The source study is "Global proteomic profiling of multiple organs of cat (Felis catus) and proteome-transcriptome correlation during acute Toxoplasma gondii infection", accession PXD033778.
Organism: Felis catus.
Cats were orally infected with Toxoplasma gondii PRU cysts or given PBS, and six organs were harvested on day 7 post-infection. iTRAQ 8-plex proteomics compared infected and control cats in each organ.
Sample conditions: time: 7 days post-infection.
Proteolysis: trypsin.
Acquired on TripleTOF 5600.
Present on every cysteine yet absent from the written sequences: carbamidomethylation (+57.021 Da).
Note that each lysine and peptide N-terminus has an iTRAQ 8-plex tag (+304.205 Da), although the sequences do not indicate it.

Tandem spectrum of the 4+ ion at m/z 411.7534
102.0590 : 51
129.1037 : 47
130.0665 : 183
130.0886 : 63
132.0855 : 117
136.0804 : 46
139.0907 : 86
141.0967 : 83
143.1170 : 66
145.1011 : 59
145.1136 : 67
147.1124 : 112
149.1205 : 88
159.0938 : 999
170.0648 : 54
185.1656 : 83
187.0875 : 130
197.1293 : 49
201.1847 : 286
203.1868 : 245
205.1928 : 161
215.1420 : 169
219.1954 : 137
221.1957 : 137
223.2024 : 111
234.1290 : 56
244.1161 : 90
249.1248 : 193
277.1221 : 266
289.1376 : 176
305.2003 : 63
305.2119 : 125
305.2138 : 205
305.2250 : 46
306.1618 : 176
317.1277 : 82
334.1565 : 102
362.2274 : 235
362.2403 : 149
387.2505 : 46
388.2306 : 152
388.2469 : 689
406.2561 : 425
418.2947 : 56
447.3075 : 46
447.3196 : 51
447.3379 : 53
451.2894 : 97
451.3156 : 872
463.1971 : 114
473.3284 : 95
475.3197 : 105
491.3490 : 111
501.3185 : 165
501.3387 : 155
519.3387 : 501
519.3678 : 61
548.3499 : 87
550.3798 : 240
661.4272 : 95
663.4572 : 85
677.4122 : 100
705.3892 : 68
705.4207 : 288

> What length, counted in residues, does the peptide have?
The peptide has 8 residues.

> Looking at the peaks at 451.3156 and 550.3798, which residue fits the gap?
Gap 99.0642: valine (V), residue mass 99.0684.

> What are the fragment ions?
  451.3156 y1 +K
  550.3798 y2 +V
  663.4572 y3 +L
  406.2561 b1 +T
  519.3387 b2 +I
  705.4207 b3 +W
  388.2469 y4-17(2+)
  491.3490 a2
  305.2119 tag ion

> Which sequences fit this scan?
* TIWFELVK, 99%

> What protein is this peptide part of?
Myosin XVB (TRAF3IP3, A0ABI8AM59), residues 567 to 574.

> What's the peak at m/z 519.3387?
m/z 519.3387: b2, the first 2 residues (TI), charge 1+.

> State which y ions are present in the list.
y1, y2 and y3.

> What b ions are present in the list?
b1, b2 and b3.